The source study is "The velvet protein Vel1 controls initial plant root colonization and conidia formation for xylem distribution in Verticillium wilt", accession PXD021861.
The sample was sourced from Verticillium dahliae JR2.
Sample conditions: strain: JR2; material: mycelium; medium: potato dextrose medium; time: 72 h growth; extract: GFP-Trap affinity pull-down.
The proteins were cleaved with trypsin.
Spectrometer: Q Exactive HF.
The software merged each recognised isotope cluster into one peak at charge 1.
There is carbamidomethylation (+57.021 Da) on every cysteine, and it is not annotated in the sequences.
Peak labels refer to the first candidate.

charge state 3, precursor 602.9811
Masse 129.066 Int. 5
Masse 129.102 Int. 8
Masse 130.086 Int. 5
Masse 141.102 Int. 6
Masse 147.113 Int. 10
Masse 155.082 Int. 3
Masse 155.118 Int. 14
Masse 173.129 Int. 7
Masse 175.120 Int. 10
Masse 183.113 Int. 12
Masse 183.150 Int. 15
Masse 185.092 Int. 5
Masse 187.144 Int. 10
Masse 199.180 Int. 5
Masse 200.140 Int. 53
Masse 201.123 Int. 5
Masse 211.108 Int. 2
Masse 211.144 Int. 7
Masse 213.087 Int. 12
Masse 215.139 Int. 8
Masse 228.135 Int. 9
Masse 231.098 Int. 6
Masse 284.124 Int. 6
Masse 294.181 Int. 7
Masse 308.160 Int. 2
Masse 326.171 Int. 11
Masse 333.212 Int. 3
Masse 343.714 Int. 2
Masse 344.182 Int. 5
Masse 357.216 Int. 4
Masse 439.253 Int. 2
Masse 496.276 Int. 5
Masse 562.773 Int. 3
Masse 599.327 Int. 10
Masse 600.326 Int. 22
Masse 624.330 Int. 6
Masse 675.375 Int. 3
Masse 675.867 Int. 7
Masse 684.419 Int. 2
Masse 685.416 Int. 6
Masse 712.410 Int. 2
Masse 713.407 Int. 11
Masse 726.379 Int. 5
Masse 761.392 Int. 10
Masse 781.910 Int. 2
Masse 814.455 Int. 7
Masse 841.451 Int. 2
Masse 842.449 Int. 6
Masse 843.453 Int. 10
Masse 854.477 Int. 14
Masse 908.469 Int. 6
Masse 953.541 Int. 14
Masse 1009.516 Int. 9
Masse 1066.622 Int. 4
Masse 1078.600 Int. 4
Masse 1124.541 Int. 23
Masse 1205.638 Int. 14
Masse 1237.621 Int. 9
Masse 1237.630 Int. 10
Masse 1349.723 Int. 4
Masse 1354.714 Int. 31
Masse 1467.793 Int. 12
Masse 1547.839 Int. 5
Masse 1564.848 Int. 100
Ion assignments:
129.066,b2
129.102,y1-H2O
130.086,y1-NH3
147.113,y1
294.181,y2
675.375,y12 2+
854.477,y7
953.541,y8
1066.622,y9
Proposed peptide: AGAGNSPDAIVGFIKDFK
Estimated confidence: strong
Modifications: none
Formula: C82H127N21O25
Precursor error: -5.4 ppm
Intensity explained: 11%
Bond coverage: 7 of 17
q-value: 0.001
Order not shown by the fragments: A1-G2, A3-S6, P7-A9, G12-D16